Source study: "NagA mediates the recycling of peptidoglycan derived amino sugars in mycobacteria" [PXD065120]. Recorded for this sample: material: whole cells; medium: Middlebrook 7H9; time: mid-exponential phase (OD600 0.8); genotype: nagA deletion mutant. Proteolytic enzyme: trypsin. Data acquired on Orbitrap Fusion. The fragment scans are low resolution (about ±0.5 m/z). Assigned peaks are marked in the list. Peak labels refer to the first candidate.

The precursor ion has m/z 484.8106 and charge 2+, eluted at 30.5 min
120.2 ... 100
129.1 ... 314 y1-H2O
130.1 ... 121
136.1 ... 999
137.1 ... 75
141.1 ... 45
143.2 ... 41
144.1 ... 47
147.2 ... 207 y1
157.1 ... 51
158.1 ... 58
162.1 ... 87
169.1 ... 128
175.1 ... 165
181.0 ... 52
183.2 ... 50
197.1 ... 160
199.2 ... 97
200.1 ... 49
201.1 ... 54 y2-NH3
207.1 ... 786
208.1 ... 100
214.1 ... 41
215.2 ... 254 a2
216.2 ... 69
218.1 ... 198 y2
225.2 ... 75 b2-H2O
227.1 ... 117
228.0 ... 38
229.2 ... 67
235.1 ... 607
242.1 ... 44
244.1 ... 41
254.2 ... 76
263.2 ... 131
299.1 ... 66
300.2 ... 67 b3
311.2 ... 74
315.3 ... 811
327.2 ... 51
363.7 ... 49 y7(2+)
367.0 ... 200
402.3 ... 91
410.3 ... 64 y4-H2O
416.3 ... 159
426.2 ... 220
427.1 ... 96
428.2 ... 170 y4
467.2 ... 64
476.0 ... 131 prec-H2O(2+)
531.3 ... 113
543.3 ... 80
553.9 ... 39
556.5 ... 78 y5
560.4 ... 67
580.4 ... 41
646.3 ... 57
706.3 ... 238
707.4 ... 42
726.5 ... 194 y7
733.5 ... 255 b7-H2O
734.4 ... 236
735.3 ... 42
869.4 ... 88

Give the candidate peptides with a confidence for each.
ELGLKPIAK
Confidence: secure, 99%